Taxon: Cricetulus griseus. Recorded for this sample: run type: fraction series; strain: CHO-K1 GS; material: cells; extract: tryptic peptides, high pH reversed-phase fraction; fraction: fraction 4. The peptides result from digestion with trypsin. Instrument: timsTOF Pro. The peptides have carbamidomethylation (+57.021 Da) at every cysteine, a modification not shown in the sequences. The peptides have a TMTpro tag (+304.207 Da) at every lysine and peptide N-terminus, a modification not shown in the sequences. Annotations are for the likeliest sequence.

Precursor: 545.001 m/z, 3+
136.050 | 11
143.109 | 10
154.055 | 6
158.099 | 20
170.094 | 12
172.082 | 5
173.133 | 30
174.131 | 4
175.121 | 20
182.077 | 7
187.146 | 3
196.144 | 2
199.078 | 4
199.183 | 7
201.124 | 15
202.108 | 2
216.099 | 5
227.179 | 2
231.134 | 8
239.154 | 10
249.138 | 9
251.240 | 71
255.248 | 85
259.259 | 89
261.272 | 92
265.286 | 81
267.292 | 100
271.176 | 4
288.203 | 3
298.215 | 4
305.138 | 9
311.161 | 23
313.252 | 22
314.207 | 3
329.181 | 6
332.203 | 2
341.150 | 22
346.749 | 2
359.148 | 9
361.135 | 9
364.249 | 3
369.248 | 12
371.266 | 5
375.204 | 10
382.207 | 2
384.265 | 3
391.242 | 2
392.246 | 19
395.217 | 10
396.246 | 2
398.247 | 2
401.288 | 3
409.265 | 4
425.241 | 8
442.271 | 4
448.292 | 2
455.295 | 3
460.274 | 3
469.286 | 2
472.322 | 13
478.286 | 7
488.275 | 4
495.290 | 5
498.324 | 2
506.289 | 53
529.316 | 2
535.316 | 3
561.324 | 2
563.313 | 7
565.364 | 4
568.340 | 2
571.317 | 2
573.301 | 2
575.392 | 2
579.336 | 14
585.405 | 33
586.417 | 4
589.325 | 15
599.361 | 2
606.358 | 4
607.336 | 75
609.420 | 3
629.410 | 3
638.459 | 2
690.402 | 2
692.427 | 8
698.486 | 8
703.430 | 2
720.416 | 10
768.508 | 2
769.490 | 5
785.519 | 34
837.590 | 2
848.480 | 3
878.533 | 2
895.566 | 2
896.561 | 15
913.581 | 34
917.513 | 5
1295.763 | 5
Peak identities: 607.336 = b3; 506.289 = b2; 913.581 = y8; 785.519 = y7; 585.405 = y5; 175.121 = y1; 392.246 = b1; 589.325 = b3-H2O; 896.561 = y8-NH3; 579.336 = a3; 472.322 = y4; 720.416 = b4; 698.486 = y6; 692.427 = a4; 478.286 = a2; 329.181 = internal NTI; 917.513 = b6-H2O; 271.176 = y2-NH3; 488.275 = b2-H2O; 455.295 = y4-NH3; 848.480 = b5; 384.265 = y3-NH3; 288.203 = y2; 364.249 = a1; 401.288 = y3; 314.207 = internal SII; 768.508 = y7-NH3; 448.292 = y8-H2O++; 895.566 = y8-H2O
Candidate peptides:
* SNTIQSIIAIIR [99%]
Modifications: only the fixed ones
Elemental formula: C66[13C]7H130N18[15N]2O21
Share of listed intensity explained: 31%
Precursor neutral mass: 1631.981 Da
Order not fixed by the main ion series: none